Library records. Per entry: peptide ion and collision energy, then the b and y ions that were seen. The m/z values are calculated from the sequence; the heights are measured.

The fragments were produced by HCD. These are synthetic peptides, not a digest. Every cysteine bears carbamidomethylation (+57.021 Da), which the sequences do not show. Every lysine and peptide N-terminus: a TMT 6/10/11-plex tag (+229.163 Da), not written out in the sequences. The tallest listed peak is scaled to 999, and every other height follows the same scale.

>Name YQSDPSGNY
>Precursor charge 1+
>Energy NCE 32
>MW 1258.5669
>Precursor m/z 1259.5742
Product m/z  rel. int.  label
393.234  120  b1
521.292  160  b2
537.230  60  y5
608.324  90  b3
723.351  999  b4
820.404  20  b5
907.436  40  b6
964.457  30  b7
1078.500  70  b8

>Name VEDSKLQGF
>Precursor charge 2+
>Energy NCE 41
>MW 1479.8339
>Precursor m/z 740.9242
Product m/z  rel. int.  label
166.086  60  y1
223.108  20  y2
329.239  430  b1
351.166  10  y3
458.281  330  b2
509.303  230  b5²⁺
565.845  120  b6²⁺
573.308  999  b3
629.874  80  b7²⁺
660.340  250  b4
821.508  60  y5
908.540  190  y6
1023.567  50  y7
1152.610  70  y8

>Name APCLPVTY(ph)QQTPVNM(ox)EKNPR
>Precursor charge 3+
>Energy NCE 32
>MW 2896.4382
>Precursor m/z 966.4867
Product m/z  rel. int.  label
175.119  40  y1
272.172  250  y2
301.207  999  b1
372.240  140  y4²⁺
386.215  90  y3
436.761  40  y5²⁺
510.279  30  y6²⁺
558.291  150  b3
567.300  110  y7²⁺
665.361  280  y9²⁺
671.375  480  b4
715.885  110  y10²⁺
743.473  30  y4
768.428  30  b5
779.914  40  y11²⁺
843.943  20  y12²⁺
867.496  300  b6
872.515  30  y5
968.544  120  b7
1015.982  40  y14²⁺
1114.043  230  y16²⁺
1133.594  30  y7
1170.585  30  y17²⁺
1211.573  60  b8
1299.126  180  y19²⁺
1313.644  50  b18²⁺
1329.715  150  y9
1362.171  30  b19²⁺
1430.762  30  y10
1467.690  40  b10
1568.738  30  b11
1878.902  30  b14

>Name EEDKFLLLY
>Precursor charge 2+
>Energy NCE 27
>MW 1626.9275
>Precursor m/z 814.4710
Product m/z  rel. int.  label
295.165  20  y2
359.213  20  b1
480.774  20  b4²⁺
488.255  20  b2
554.308  60  b5²⁺
603.282  140  b3
610.850  320  b6²⁺
667.392  839  b7²⁺
723.934  999  b8²⁺
1025.660  90  y6
1220.693  20  b6
1269.729  10  y8
1333.777  10  b7

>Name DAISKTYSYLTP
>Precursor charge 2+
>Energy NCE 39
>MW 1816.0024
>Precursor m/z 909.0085
Product m/z  rel. int.  label
116.071  340  y1
217.118  230  y2
345.197  539  b1
416.234  460  b2
529.318  350  b3
537.832  320  b6²⁺
616.350  120  b4
619.363  480  b7²⁺
662.879  999  b8²⁺
744.411  539  b9²⁺
800.953  190  b10²⁺
851.477  50  b11²⁺
973.608  30  b5
1074.656  30  b6
1237.719  20  b7
1324.751  40  b8
1487.815  10  b9

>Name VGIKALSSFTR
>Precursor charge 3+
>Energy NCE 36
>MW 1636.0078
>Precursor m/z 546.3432
Product m/z  rel. int.  label
175.119  999  y1
276.167  60  y2
329.239  330  b1
386.260  120  b2
423.235  40  y3
428.805  350  b4²⁺
464.323  440  b5²⁺
499.344  120  b3
510.267  80  y4
520.865  470  b6²⁺
564.381  410  b7²⁺
569.843  180  y8²⁺
597.299  160  y5
607.897  999  b8²⁺
626.385  90  y9²⁺
654.896  979  y10²⁺
681.431  500  b9²⁺
731.955  539  b10²⁺
781.420  150  y7
1308.784  40  y10

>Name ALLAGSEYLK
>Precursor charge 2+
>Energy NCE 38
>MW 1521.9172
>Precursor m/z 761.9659
Product m/z  rel. int.  label
301.207  999  b1
376.276  711  y1
414.291  863  b2
489.360  469  y2
527.375  787  b3
598.413  363  b4
652.423  363  y3
655.434  182  b5
742.466  151  b6
781.466  121  y4
868.498  197  y5
871.509  303  b7
925.519  439  y6
996.556  469  y7
1034.572  348  b8
1109.640  303  y8
1222.724  151  y9

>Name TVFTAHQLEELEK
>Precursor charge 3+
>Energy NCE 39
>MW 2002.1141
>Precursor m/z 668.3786
Product m/z  rel. int.  label
331.218  130  b1
376.276  569  y1
430.286  200  b2
443.753  549  b6²⁺
505.318  500  y2
507.782  869  b7²⁺
564.324  120  b8²⁺
577.355  220  b3
618.402  360  y3
627.848  40  y8²⁺
628.845  130  b9²⁺
663.367  40  y9²⁺
678.402  490  b4
693.367  70  b10²⁺
747.445  290  y4
749.440  999  b5
876.488  320  y5
886.498  150  b6
989.572  270  y6
1014.557  10  b7
1117.630  60  y7
1254.689  10  y8